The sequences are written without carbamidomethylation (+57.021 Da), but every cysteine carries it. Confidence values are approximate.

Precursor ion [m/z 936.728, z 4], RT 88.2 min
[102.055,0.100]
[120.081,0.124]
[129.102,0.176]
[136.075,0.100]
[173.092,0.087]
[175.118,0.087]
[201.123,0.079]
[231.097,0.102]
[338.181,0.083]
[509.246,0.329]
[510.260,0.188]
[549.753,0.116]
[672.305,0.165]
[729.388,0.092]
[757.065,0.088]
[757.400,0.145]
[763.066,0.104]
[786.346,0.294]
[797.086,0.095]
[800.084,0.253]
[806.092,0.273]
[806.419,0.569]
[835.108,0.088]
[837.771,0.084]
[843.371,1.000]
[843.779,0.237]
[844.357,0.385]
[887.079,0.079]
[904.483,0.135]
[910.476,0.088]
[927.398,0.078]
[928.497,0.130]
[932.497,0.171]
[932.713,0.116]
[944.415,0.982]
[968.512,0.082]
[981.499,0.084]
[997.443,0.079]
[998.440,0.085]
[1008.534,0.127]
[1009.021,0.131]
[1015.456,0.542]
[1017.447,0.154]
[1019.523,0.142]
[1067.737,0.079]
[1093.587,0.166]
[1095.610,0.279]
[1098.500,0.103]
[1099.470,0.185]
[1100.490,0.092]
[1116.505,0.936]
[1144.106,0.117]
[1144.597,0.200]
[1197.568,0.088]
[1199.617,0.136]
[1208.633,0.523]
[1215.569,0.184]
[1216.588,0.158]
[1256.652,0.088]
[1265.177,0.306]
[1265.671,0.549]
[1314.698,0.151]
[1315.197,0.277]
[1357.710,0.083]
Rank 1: LKETHSHVSPETIKLWEGLTELVTATGNYGNYR, very strong
Modifications: none
Molecular formula: C167H259N45O53
Explained intensity: 78%
Backbone bonds with an ion: 17 of 32
Stretches of unproven order: L1-V8, P10-T12, I13-E17, G18-L19, G30-N31
Annotated peaks:
y1: 175.118
y2: 338.181
y4: 509.246
y5: 672.305
y6: 786.346
y7: 843.371
y8: 944.415
y9: 1015.456
y10: 1116.505
y11: 1215.569
y21++: 1199.617
y21+++: 800.084
b8: 932.497
b9: 1019.523
b9++: 510.260
b17++: 1008.534
b19++: 1093.587
b19+++: 729.388
b20++: 1144.106
b20+++: 763.066
b21++: 1208.633
b21+++: 806.092
b22++: 1265.177
b22+++: 843.779
b23++: 1314.698
b24+++: 910.476
y8-NH3: 927.398
y9-H2O: 997.443
y9-NH3: 998.440
y10-H2O: 1098.500
y10-NH3: 1099.470
y10-H2O++: 549.753
y11-H2O: 1197.568
b22-NH3++: 1256.652
int TA: 173.092
int VT: 201.123
int ET: 231.097
immonium E: 102.055
immonium Y: 136.075
b21+++ 13C: 806.419
b22++ 13C: 1265.671
b23++ 13C: 1315.197

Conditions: Species sampled: Homo sapiens. Recorded for this sample: extract: whole proteome; method: triplex SILAC (light/medium/heavy), basic reversed-phase fractionation, Q Exactive; silac mix: light lenalidomide 1 uM, medium lenalidomide 10 uM, heavy DMSO; fraction: 09. Protease used: trypsin. Fragmentation used: HCD.